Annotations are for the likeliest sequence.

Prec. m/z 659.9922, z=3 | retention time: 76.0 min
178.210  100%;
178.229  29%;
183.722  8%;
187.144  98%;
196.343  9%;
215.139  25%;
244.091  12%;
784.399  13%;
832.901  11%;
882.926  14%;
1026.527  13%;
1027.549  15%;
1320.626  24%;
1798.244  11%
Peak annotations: a2 (187.14) | b2 (215.14) | y9 (1320.63) | y7 (1026.53) | y6 (784.40) | NE internal (244.09) | y12++ (832.90)
Best candidate: TIVTNEYMK(+114.04)DDFFIK (confidence 90%)
Theoretical neutral mass: 1976.9554 Da | Mass error: -0.3 ppm | Explained intensity: 51% | Cleavages seen: 5 of 14 | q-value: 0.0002 | Taxon: Homo sapiens

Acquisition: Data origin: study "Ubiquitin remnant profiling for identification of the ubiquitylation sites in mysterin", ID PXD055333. The sample was sourced from Homo sapiens. Conditions of this sample: strain: HEK293T; material: cells; genotype: mysterin RING finger mutant (H4014N) overexpression; extract: K-ε-GG ubiquitin remnant peptide enrichment. Protein digestion was performed with trypsin. The fragmentation method was HCD, and the measurements were made on Orbitrap Fusion Lumos.